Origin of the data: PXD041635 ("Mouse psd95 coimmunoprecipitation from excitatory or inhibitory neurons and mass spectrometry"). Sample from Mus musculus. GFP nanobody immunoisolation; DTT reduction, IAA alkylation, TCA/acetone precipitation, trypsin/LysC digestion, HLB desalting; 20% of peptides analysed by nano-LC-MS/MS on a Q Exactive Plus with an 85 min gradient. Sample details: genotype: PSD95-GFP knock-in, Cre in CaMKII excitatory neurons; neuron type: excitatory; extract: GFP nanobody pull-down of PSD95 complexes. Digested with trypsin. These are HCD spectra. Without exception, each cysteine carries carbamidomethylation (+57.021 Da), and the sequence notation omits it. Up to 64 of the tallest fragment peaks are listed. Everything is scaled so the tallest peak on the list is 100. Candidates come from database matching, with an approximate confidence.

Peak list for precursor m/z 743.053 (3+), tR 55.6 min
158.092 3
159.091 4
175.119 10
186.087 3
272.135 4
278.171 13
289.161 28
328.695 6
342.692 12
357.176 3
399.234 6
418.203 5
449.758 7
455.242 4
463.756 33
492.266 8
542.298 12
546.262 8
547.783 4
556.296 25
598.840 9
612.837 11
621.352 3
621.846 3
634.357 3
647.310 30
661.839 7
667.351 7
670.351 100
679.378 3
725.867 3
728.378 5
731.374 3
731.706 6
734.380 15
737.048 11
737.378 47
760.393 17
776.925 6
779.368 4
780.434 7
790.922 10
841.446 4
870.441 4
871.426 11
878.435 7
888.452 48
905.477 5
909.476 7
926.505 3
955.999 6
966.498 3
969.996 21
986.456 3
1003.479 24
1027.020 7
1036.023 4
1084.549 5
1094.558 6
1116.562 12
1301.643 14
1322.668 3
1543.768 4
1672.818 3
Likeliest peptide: RRIEELEGQLDQLTQENR
Estimated confidence: 99%
Alternatives: -
Mods: none
Elemental formula: C91H155N31O34
Monoisotopic mass: 2226.1353 Da
Bond coverage: 15 of 17
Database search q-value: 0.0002
Protein match: IQ motif and SEC7 domain-containing protein 2 (Iqsec2, Q5DU25)
Protein's organism: Mus musculus
Stretches of unproven order: R2-E4
Labelled peaks:
158.092 3 y1-NH3
159.091 4 ?
175.119 10 y1
186.087 3 internal GQ
272.135 4 y2-NH3
278.171 13 b4^2
289.161 28 y2
328.695 6 ?
342.692 12 b5^2
357.176 3 internal QLD
399.234 6 b6^2
418.203 5 y3
449.758 7 ?
455.242 4 b7-NH3^2
463.756 33 b7^2
492.266 8 b8^2
542.298 12 ?
546.262 8 y4
547.783 4 b9-NH3^2
556.296 25 b9^2
598.840 9 ?
612.837 11 b10^2
621.352 3 ?
621.846 3 ?
634.357 3 ?
647.310 30 y5
661.839 7 b11-NH3^2
667.351 7 b5-NH3
670.351 100 b11^2
679.378 3 ?
725.867 3 b12-NH3^2
728.378 5 ?
731.374 3 ?
731.706 6 ?
734.380 15 b12^2
737.048 11 prec-H2O^3
737.378 47 prec-NH3^3
760.393 17 y6
776.925 6 ?
779.368 4 ?
780.434 7 b6-NH3
790.922 10 b13^2
841.446 4 b14^2
870.441 4 y7-H2O
871.426 11 y7-NH3
878.435 7 ?
888.452 48 y7
905.477 5 b15^2
909.476 7 b7-NH3
926.505 3 b7
955.999 6 ?
966.498 3 b8-NH3
969.996 21 b16^2
986.456 3 y8-NH3
1003.479 24 y8
1027.020 7 b17^2
1036.023 4 y17^2
1084.549 5 ?
1094.558 6 b9-NH3
1116.562 12 y9
1301.643 14 y11
1322.668 3 b11-NH3
1543.768 4 y13
1672.818 3 y14